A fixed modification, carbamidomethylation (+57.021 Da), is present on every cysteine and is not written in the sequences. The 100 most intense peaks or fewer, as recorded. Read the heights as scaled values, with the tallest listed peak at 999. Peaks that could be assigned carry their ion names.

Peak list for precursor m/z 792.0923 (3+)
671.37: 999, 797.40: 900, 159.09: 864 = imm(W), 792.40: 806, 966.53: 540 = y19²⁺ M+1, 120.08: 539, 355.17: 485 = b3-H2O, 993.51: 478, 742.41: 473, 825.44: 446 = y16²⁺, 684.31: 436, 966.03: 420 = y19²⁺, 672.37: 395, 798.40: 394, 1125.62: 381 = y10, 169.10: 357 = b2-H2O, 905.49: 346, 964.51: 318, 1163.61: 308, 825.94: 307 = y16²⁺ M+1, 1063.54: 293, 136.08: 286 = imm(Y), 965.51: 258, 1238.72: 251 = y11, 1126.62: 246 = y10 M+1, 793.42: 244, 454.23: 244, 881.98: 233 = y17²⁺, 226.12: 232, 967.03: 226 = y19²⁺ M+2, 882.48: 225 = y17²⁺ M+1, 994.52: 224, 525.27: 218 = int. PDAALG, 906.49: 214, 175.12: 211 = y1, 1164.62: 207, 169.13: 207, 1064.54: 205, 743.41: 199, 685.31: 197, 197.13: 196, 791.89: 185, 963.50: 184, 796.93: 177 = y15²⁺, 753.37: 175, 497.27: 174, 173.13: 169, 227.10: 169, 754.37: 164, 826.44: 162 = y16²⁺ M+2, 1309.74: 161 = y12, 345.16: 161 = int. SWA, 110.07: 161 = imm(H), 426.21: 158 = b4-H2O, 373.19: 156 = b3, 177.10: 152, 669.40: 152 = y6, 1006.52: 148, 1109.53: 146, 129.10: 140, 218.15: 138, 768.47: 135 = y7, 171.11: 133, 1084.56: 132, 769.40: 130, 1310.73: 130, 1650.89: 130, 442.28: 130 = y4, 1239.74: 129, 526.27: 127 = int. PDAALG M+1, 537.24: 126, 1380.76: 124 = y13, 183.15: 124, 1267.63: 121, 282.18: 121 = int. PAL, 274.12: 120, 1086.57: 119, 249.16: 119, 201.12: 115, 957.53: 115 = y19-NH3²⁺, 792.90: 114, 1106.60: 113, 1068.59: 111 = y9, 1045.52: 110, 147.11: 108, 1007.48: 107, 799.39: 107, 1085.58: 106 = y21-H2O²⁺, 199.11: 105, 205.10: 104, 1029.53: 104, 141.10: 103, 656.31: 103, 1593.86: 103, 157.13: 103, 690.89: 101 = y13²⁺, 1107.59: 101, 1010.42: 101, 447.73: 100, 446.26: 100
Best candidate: VSWAPALGPDAALGYHVQVGPLR (0.99)
Precursor mass error: -1.8 ppm
Explained intensity: 35%
Backbone bonds with an ion: 14 of 22
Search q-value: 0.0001
Protein match: von Willebrand factor A domain-containing protein 1 (VWA1, A6QLN9)
Protein's organism: Bos taurus
Neutral mass: 2373.255 Da
Order taken from the database: V1-W3, P5-A6, P9-D10, Y15-H16, Q18-V19, G20-L22
Apparently also in the isolation window: LNDGHFIPVLGFGTYAPQEVAK (3+), giving 147.11 is y1, 218.15 is y2, 446.26 is y4, 537.24 is b5, 671.37 is y6, 684.31 is b6, 742.41 is y7, 797.40 is b7, 993.51 is b9, 1006.52 is y9, 1063.54 is y10, 1106.60 is b10, 1267.63 is y12

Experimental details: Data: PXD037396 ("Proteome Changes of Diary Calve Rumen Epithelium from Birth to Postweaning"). The biological material was derived from Bos taurus. The sample: strain: Holstein; material: rumen epithelium. Proteins were cut into peptides with trypsin. Fragment spectra were generated by HCD and measured on Q Exactive HF.